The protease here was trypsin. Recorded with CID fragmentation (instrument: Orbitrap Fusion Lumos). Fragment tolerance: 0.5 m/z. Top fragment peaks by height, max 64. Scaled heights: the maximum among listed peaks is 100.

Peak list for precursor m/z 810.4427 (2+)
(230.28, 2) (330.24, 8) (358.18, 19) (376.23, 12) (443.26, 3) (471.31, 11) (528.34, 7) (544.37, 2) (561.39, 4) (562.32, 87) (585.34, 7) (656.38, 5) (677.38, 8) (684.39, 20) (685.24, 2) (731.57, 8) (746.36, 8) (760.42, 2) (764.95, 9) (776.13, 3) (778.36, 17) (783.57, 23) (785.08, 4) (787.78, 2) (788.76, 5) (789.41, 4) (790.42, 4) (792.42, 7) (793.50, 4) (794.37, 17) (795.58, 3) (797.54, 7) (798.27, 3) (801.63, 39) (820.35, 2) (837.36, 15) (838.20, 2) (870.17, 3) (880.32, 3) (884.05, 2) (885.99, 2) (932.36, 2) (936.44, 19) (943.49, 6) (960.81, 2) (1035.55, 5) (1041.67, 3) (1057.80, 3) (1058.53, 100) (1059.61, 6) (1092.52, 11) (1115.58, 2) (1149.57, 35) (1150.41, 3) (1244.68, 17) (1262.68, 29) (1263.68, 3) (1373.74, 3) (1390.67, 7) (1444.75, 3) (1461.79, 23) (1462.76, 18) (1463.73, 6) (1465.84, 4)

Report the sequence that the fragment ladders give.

The 2+ precursor at m/z 810.4427 corresponds to a neutral mass of 1618.871 Da.

y series (read from the C-terminus; start 19.018, water plus a proton):
y1 376.23: +357.21 = K(+229.16)
y(n) 562.32: +186.09 = possibly W, or A + D, or E + G, or S + V
y(n) 677.38: +115.06 = D
y(n) 837.36: +159.98 = C(+57.02)
y(n) 936.44: +99.08 = V
y(n) 1035.55: +99.11 = V
y(n) 1092.52: +56.97 = G
y(n) 1149.57: +57.05 = G
y(n) 1262.68: +113.11 = L/I
How far from the last y ion to MH+? 357.20 = Q with the terminal +229.16

The b series goes from the N-terminus, and its starting value is a proton (1.007):
b1 358.18: +357.17 = Q with the terminal +229.16
b2 471.31: +113.13 = L/I
b3 528.34: +57.03 = G
b4 585.34: +57.00 = G
b5 684.39: +99.05 = V
b6 783.57: +99.18 = V
b7 943.49: +159.92 = C(+57.02)
b8 1058.53: +115.04 = D
b9 1115.58: +57.05 = G
The gap from the last b ion to the whole peptide (MH+, less water) is 486.29, which corresponds to possibly E + K(+229.16)

Joining the ladders at b 1115.58 and y 376.23: 129.08 = E

Record: peptide [TMT6plex]-QLGGVVC[Carbamidomethyl]DGEK[TMT6plex], matched; mass 1618.875 Da, calculated. The mass differences alone cannot distinguish L from I.

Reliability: very high
Fragment ions: {"y1": 376.23, "y3": 562.32, "y4": 677.38, "y5": 837.36, "y6": 936.44, "y7": 1035.55, "y8": 1092.52, "y9": 1149.57, "y10": 1262.68, "b1": 358.18, "b2": 471.31, "b3": 528.34, "b4": 585.34, "b5": 684.39, "b6": 783.57, "b7": 943.49, "b8": 1058.53, "b9": 1115.58, "y3-H2O": 544.37, "y5-NH3": 820.35, "a1": 330.24, "a2": 443.26, "a5": 656.38, "b10 or y10-H2O": 1244.68, "prec-H2O++": 801.63, "b5 isotope": 685.24, "y5 isotope": 838.20, "b8 isotope": 1059.61, "y9 isotope": 1150.41, "y10 isotope": 1263.68}